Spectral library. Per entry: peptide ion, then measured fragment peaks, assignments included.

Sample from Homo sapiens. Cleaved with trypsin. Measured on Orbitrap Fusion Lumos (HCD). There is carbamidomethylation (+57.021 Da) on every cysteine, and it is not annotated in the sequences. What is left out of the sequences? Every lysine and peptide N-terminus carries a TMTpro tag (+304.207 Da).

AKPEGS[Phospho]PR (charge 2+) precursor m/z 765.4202
112.05 ... 3.4;
112.09 ... 3.4 Imm-R-NH3;
152.06 ... 3.2;
158.09 ... 3.3 y1-NH3;
175.12 ... 26.1 y1;
185.09 ... 2.7;
230.17 ... 9.6;
232.18 ... 3.1;
249.16 ... 3.4;
255.15 ... 6.3 y2-NH3;
272.17 ... 63.9 y2;
277.15 ... 4.3;
305.21 ... 14.3 tag ion;
341.19 ... 3.5 y3-H3PO4;
348.26 ... 3.3 a1;
376.25 ... 7.0 b1;
388.29 ... 11.6;
398.21 ... 22.1 y4-H3PO4;
406.20 ... 5.5;
407.20 ... 6.4;
438.53 ... 3.1;
451.32 ... 8.2;
473.27 ... 2.7;
550.39 ... 3.2;
624.31 ... 8.5 y6-H3PO4;
646.40 ... 3.1;
648.42 ... 3.1;
658.81 ... 4.0;
667.33 ... 4.2;
667.41 ... 6.1;
676.42 ... 4.0;
686.41 ... 3.9;
695.42 ... 3.8;
707.92 ... 12.3;
716.43 ... 100.0 precursor-H3PO4 2+;
725.19 ... 3.3;
725.44 ... 33.0;
780.56 ... 4.1 a2;
799.40 ... 3.9;
808.55 ... 12.2 b2;
882.46 ... 3.1;
1010.02 ... 3.0;
1021.05 ... 2.7;
1034.65 ... 5.8 b4;
1056.61 ... 3.9 y7-H3PO4;
1127.65 ... 3.7;
1160.69 ... 12.8 b6-H3PO4;
1178.70 ... 2.7;
1199.68 ... 2.9;
1202.69 ... 5.9;
1253.70 ... 4.1;
1254.70 ... 4.4;
1257.70 ... 3.2;
1259.71 ... 5.0;
1270.72 ... 18.7;
1271.72 ... 38.0;
1274.73 ... 23.2;
1275.73 ... 27.1;
1276.74 ... 30.5;
1288.73 ... 3.2;
1289.73 ... 6.3;
1291.74 ... 4.2;
1292.74 ... 4.6;
1293.74 ... 6.3
How sure: confident

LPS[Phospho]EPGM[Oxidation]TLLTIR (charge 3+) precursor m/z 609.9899
110.07 ... 11.1;
120.08 ... 56.4;
136.08 ... 11.4;
139.09 ... 10.0;
148.22 ... 13.2;
148.23 ... 18.0;
148.24 ... 9.8;
149.04 ... 12.2;
155.08 ... 16.1;
167.08 ... 16.4;
169.10 ... 14.1;
169.13 ... 9.1;
175.12 ... 28.3 y1;
181.58 ... 24.7;
183.15 ... 15.0;
187.14 ... 9.5;
195.08 ... 13.7;
197.13 ... 11.4;
199.11 ... 8.9;
208.11 ... 18.6;
213.09 ... 18.7;
215.14 ... 16.0;
221.08 ... 19.7;
226.12 ... 16.3;
228.10 ... 14.6;
230.17 ... 24.0;
233.18 ... 13.9;
239.09 ... 13.8;
241.08 ... 19.6;
258.11 ... 9.7;
268.13 ... 10.9;
268.17 ... 9.4;
285.01 ... 25.0;
296.12 ... 10.9;
299.06 ... 18.7;
305.21 ... 55.3 tag ion;
323.22 ... 10.7;
343.21 ... 10.9;
351.20 ... 11.7;
355.07 ... 69.2;
362.24 ... 17.3;
376.25 ... 11.1;
388.29 ... 18.4;
390.30 ... 15.2 a1;
392.25 ... 9.8;
418.30 ... 100.0 b1;
451.32 ... 35.0;
452.28 ... 12.0;
475.32 ... 30.6;
502.33 ... 17.6 y4;
522.36 ... 12.5;
539.32 ... 21.3;
577.33 ... 10.2;
607.84 ... 12.6;
615.42 ... 10.1 y5;
687.40 ... 31.2;
690.41 ... 11.9;
713.41 ... 26.8 b4-H3PO4;
716.47 ... 9.5 y6;
717.47 ... 9.7;
720.89 ... 9.0;
856.52 ... 18.2 y8-CH4SO;
857.53 ... 18.6 y8-CH4SO isotope;
954.58 ... 12.8
How sure: probable

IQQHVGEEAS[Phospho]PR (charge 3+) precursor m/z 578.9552
110.07 ... 77.0 Imm-H;
136.06 ... 3.8;
158.09 ... 4.0 y1-NH3;
167.08 ... 4.0;
175.12 ... 30.1 y1;
195.66 ... 4.7;
209.14 ... 7.0 int(HV-CO);
221.10 ... 7.7;
230.17 ... 9.2;
233.18 ... 4.6;
237.13 ... 5.6 int(HV);
240.10 ... 3.5;
255.15 ... 10.5 y2-NH3;
272.17 ... 70.3 y2;
273.68 ... 10.3;
305.21 ... 15.3 tag ion;
323.23 ... 3.7;
324.17 ... 4.9;
337.71 ... 3.5;
341.19 ... 3.7 y3-H3PO4;
375.22 ... 4.6;
376.25 ... 4.8;
383.73 ... 16.8;
384.25 ... 4.9;
388.29 ... 8.8;
390.30 ... 9.7 a1;
392.24 ... 42.3;
395.20 ... 5.1;
397.73 ... 5.6 b4-NH3 2+;
406.24 ... 29.3 b4 2+;
412.23 ... 16.9 y4-H3PO4;
418.30 ... 47.8 b1;
435.33 ... 5.7;
451.32 ... 13.0;
451.79 ... 3.7;
455.78 ... 6.4 b5 2+;
482.24 ... 3.4 y9-H3PO4 2+;
484.29 ... 5.7 b6 2+;
499.83 ... 3.8;
508.83 ... 10.9;
518.36 ... 4.7 a2;
521.33 ... 28.1;
529.84 ... 99.2;
538.85 ... 6.2;
541.27 ... 12.4 y5-H3PO4;
546.36 ... 58.5 b2;
548.81 ... 6.1 b7 2+;
563.38 ... 12.0;
613.33 ... 4.7 b8 2+;
646.42 ... 16.8 a3;
670.32 ... 5.8 y6-H3PO4;
674.42 ... 94.3 b3;
692.30 ... 4.0;
709.33 ... 4.9;
710.31 ... 4.3;
727.34 ... 100.0 y7-H3PO4;
745.35 ... 9.3;
783.48 ... 3.7 a4;
811.47 ... 6.8 b4;
826.40 ... 51.7 y8-H3PO4;
844.41 ... 5.5;
963.46 ... 18.0 y9-H3PO4;
1091.52 ... 5.1 y10-H3PO4;
1219.58 ... 4.7 y11-H3PO4
How sure: confident

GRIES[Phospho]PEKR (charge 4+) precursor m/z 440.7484
110.07 ... 10.5;
112.09 ... 15.4 Imm-R-NH3;
115.05 ... 7.0;
115.09 ... 12.0;
148.22 ... 7.0;
148.23 ... 9.2;
152.06 ... 8.2;
153.07 ... 7.3;
158.09 ... 12.6 y1-NH3;
175.12 ... 78.8 y1;
194.65 ... 9.5;
198.09 ... 6.5;
230.17 ... 14.6;
233.18 ... 7.4;
250.12 ... 6.9;
259.67 ... 30.0 b2 2+;
260.18 ... 9.2;
272.69 ... 8.3;
280.18 ... 12.7;
302.22 ... 7.3;
304.21 ... 32.6 y2 2+;
305.21 ... 100.0 tag ion;
310.71 ... 6.5;
329.55 ... 13.7;
362.24 ... 8.0 b1;
366.74 ... 19.2;
379.26 ... 11.5;
380.74 ... 18.4 b4 2+;
388.29 ... 52.3;
403.23 ... 13.1;
415.25 ... 36.0 b5-H3PO4 2+;
417.26 ... 20.5 y4 2+;
421.01 ... 15.9;
422.83 ... 10.6;
424.25 ... 7.8;
451.32 ... 21.4;
452.30 ... 6.5;
461.30 ... 20.7;
466.80 ... 69.1;
501.31 ... 17.8 b2-NH3;
502.96 ... 6.6;
503.30 ... 9.8;
507.63 ... 7.7;
509.30 ... 9.0;
519.36 ... 12.7;
522.31 ... 12.0;
534.36 ... 33.8;
548.37 ... 12.6;
614.39 ... 7.9 b3-NH3;
668.37 ... 6.7;
670.35 ... 7.1;
670.86 ... 7.3;
671.87 ... 10.3;
673.38 ... 11.5;
674.37 ... 9.2;
676.39 ... 7.3;
676.88 ... 8.8;
677.38 ... 10.6;
678.40 ... 15.7;
680.87 ... 11.3;
685.89 ... 9.6;
758.47 ... 8.0;
772.45 ... 9.1;
777.47 ... 18.1
How sure: confident